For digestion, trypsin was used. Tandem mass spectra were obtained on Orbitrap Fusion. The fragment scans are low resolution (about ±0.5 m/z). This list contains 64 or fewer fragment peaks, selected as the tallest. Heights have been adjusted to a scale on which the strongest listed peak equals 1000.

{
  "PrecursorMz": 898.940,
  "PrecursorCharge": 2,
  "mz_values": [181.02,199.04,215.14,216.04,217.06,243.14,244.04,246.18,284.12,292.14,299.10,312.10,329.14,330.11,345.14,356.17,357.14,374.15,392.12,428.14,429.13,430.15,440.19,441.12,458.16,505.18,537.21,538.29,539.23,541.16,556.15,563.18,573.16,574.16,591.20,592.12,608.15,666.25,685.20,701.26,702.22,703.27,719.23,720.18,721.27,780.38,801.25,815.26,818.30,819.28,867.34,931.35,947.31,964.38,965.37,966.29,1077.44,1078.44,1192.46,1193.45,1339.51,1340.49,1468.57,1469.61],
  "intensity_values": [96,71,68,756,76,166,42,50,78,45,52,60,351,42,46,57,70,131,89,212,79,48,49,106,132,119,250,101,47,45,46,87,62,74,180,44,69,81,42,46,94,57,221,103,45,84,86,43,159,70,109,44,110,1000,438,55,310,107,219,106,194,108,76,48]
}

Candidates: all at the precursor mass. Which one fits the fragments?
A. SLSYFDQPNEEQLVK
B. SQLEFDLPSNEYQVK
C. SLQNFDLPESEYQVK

B = SQLEFDLPSNEYQVK.

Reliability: 0.99
Ion assignments: y8 (964.38), b2 (216.04), y8+i (965.37), b3 (329.14), y9 (1077.44), y4 (537.21), y10 (1192.46), y11 (1339.51), b4 (458.16), y3 (374.15), y8-NH3 (947.31), y7 (867.34), y11+i (1340.49), y9+i (1078.44), b4-NH3 (441.12), y10+i (1193.45), y4+i (538.29), b6-H2O (702.22), y6 (780.38), y5 (666.25), y12 (1468.57), b2-NH3 (199.04), y3-NH3 (357.14), b3-NH3 (312.10), y3-H2O (356.17), y2 (246.18), b4-H2O (440.19), y12+i (1469.61), b7-H2O (815.26)